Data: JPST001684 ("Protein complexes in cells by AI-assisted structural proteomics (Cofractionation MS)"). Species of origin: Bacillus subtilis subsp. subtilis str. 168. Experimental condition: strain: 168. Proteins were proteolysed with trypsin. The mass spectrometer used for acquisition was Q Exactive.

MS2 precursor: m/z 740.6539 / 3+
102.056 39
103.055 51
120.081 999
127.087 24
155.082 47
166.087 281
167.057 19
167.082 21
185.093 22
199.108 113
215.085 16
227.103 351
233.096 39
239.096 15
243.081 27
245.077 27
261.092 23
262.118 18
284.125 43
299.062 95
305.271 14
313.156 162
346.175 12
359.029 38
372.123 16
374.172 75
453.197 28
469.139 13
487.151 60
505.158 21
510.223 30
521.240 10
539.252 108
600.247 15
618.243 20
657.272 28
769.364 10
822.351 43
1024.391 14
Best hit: EMEDLGFSDFNLGPEPEFF
Certainty: 90%
Modified residues: none
Elemental formula: C102H138N20O34S
Mass error: -0.3 ppm
Explained intensity: 85%
Backbone bonds with an ion: 7 of 18
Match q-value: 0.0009
Protein: Glutamine synthetase (glnA, P12425)
Residues: 118-136
Organism: Bacillus subtilis
Cleavage: one end was not made by the enzyme
Residues the ladder does not order: E1-M2, E3-D4, G6-D9, F10-E15, P16-E17
Peaks accounted for:
- a1, 102.056
- imm F, 120.081
- internal GP-CO, 127.087
- internal GP, 155.082
- y1, 166.087
- internal PE-CO, 199.108
- internal PE, 227.103
- a2, 233.096
- b2-H2O, 243.081
- internal ED, 245.077
- b2, 261.092
- internal FN, 262.118
- internal GPE, 284.125
- y2, 313.156
- b3-H2O, 372.123
- internal PEF, 374.172
- internal PEPE, 453.197
- b4-H2O, 487.151
- b4, 505.158
- y4-H2O, 521.240
- y4, 539.252
- b5, 618.243
- b9, 1024.391